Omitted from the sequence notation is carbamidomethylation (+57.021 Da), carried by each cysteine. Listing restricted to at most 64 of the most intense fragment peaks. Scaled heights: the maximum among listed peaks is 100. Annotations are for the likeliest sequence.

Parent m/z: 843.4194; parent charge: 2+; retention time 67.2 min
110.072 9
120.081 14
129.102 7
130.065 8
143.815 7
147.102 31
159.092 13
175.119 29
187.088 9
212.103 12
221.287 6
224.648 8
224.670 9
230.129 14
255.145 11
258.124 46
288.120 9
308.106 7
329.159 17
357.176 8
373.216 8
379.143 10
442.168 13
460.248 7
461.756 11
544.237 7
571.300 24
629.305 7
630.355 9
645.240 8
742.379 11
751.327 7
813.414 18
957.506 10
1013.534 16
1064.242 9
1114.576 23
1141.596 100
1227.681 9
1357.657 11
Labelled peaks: 159.092 imm W | 175.119 y1 | 230.129 a2 | 258.124 b2 | 288.120 int(ASE) | 329.159 b3 | 373.216 y3 | 460.248 y4 | 571.300 y13²⁺ | 630.355 y6 | 957.506 y11 | 1141.596 y13 | 1357.657 y15
ID: AWASEPSGGAAAGLSPTR (prob. 0.90)
Molecular formula: C72H112N22O25 | Theoretical neutral mass: 1684.8169 Da | Mass error: +4.4 ppm | Bonds covered: 8 of 17 | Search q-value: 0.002 | Taxon: Chlamydomonas reinhardtii | Measured neutral mass: 1684.824 Da | Residues whose order the peaks leave open: A1-W2, S4-E5, P6-S7, G8-A12, G13-L14, P16-T17

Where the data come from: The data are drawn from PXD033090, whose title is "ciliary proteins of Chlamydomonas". Biological source: Chlamydomonas reinhardtii. Cilia isolated by pH shock deciliation and sucrose gradient; RIPA lysis, acetone precipitation, reduction/alkylation, trypsin digestion in SDC; nano-LC C18 (EASY-nLC1200) on Q Exactive HF-X, DDA top 20 HCD; label-free quantification. Conditions of this sample: strain: 21gr (CC-1690, mt+); genotype: wild type; material: cilia. The sample was digested using trypsin. Note that fragmentation was by HCD.